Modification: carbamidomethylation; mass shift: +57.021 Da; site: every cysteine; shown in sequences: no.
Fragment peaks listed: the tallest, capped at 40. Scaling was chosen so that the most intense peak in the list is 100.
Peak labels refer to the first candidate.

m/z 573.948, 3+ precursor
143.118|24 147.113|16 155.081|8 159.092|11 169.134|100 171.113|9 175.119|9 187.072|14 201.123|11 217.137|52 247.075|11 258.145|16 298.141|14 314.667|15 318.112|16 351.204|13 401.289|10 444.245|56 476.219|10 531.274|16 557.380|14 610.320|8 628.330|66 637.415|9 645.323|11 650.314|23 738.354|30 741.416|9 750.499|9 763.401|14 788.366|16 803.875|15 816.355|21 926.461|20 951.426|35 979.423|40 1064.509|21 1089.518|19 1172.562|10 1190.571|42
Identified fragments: no ion series assigned
Best candidate: unknown

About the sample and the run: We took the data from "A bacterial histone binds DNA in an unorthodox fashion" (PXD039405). Sample details: organism: Bdellovibrio bacteriovorus; material: cells; extract: whole cell extract; method: Q Exactive, HCD, 120 min gradient. Digestion: trypsin. The data were collected using HCD fragmentation.